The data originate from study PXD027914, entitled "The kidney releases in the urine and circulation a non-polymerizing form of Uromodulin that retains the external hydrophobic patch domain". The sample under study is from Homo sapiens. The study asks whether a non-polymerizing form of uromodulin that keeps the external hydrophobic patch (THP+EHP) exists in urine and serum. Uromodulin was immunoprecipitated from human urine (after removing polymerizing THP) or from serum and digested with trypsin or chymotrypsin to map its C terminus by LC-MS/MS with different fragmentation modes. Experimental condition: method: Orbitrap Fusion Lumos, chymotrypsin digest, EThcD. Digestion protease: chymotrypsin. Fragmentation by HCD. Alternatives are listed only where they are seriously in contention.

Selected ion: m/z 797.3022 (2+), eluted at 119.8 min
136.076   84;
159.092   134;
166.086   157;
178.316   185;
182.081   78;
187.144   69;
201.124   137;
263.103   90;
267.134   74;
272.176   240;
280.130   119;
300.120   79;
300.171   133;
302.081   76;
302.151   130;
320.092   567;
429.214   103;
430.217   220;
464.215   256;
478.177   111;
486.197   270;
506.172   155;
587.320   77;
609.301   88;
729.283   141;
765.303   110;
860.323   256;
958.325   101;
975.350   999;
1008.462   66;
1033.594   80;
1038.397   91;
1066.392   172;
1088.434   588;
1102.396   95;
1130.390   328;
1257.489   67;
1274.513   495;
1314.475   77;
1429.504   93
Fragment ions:
m/z 975.35: y8
m/z 1088.43: y9
m/z 320.09: b3
m/z 1274.51: y10
m/z 1130.39: b9
m/z 860.32: y7
m/z 464.22: y4
m/z 272.18: internal WI-CO
m/z 1066.39: b9-CH4SO
m/z 166.09: y1
m/z 506.17: b4
m/z 729.28: y6
m/z 159.09: imm. W
m/z 300.17: internal WI
m/z 280.13: y2
m/z 478.18: a4
m/z 765.30: precursor-CH4SO++
m/z 958.33: y8-NH3
m/z 1102.40: a9
m/z 263.10: y2-NH3
m/z 1314.48: b11
m/z 302.08: b3-H2O
m/z 1257.49: y10-NH3
ID: DGM(ox)WIDMNEPSNF + a sodium ion in place of a proton (+21.982 Da) (site open) (90%)